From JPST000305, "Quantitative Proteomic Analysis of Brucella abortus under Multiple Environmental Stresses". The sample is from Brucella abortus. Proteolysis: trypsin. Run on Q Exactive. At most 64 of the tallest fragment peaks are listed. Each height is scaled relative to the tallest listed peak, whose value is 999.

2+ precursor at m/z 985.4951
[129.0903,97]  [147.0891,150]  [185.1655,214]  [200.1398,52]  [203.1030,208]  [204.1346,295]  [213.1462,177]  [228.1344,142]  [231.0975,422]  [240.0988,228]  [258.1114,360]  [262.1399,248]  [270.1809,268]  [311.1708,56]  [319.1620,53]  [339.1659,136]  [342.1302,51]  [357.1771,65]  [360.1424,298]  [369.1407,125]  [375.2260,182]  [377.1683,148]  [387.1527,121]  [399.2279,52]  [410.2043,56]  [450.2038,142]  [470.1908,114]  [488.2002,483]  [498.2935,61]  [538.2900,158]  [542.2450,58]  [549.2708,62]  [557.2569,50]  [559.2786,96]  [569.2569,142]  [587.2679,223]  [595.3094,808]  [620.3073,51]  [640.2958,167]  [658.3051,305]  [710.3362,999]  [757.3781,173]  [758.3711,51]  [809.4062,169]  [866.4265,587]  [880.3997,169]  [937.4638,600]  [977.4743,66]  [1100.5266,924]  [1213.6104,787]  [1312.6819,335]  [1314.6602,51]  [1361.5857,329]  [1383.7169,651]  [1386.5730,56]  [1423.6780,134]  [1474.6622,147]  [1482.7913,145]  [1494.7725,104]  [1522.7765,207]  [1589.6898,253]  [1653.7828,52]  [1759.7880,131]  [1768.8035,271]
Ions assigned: y2 +DK (262.1399) | y3 +L (375.2260) | y4 +Y (538.2900) | y5 +G (595.3094) | y6 +N(+0.98) (710.3362) | y7 +V (809.4062) | y8 +G (866.4265) | y9 +A (937.4638) | y10 +Y (1100.5266) | y11 +I (1213.6104) | y12 +V (1312.6819) | y13 +A (1383.7169) | y14 +V (1482.7913) | b2 +TE (231.0975) | b3 +E (360.1424) | b4 +Q (488.2002) | b5 +V (587.2679) | b6 +A (658.3051) | b7 +V (757.3781) | b3-H2O (342.1302) | b4-H2O (470.1908) | b5-H2O (569.2569) | b6-H2O (640.2958) | a2 (203.1030) | int. QV-CO (200.1398) | int. QV (228.1344) | int. VAV (270.1809) | int. EQV-H2O (339.1659) | int. EQV (357.1771) | int. EEQ-H2O (369.1407) | int. EEQ (387.1527)
Shortlist:
1) TEEQVAVIYAGVN(+0.98)GYLDK, probability 99%
PTMs: deamidation on N13 | Precursor error: +3.9 ppm | Bonds covered: 15 of 17 | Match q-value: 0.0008 | Observed mass: 1968.976 Da